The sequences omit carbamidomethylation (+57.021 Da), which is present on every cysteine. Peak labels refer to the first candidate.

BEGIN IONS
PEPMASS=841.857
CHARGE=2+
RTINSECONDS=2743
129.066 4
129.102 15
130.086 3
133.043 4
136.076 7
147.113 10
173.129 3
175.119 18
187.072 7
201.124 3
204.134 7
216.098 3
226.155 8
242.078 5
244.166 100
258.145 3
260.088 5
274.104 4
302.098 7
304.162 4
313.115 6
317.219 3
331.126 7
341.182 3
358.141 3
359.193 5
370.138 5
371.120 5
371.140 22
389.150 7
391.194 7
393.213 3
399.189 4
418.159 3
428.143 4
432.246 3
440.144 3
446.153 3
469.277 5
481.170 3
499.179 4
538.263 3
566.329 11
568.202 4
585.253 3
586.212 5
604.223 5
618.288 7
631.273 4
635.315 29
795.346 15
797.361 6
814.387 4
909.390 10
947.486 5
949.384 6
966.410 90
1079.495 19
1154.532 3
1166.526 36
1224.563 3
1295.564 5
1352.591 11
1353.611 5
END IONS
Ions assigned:
- y1+ +R, 175.12
- y2+ +Q(deam), 304.16
- y3+ +S, 391.19
- y4+ +F, 538.26
- y5+ +P, 635.32
- y6+ +C, 795.35
- y7+ +N, 909.39
- y8+ +G, 966.41
- y9+ +I, 1079.50
- y10+ +S, 1166.53
- y11+ +E, 1295.56
- y12+ +G, 1352.59
- b2+ +AG, 129.07
- b3+ +S, 216.10
- b4+ +D, 331.13
- b7+ +GES, 604.22
- y5-NH3+, 618.29
- y8-NH3+, 949.38
- b4-H2O+, 313.12
- b5-H2O+, 370.14
- b6-H2O+, 499.18
- b7-H2O+, 586.21
- int SI-CO, 173.13
- int GE, 187.07
- int SI, 201.12
- int GSD-H2O, 242.08
- int SIG, 258.15
- int GSD, 260.09
- int GES, 274.10
- int DGE, 302.10
- imm C(cam), 133.04
Possible peptides: {"AGSDGESIGNCPFSQ(deam)R": "firm, 99%"}
Elemental formula: C67H103N21O28S
Monoisotopic mass: 1681.7002 Da
Explained intensity: 55%
Neutral mass: 1681.699 Da
Order not shown by the fragments: A1-G2

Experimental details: The sample is from Homo sapiens. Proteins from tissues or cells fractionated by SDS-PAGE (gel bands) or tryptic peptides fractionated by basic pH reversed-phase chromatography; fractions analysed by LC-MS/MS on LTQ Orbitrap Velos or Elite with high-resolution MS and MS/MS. Recorded for this sample: clinical group: histologically normal; time: fetal; material: heart; extract: basic reversed-phase peptide fractionation; method: basic reversed-phase fractionation, LTQ Orbitrap Elite; fraction: 04. Digestion of the proteins employed trypsin. The experiment used HCD for fragmentation.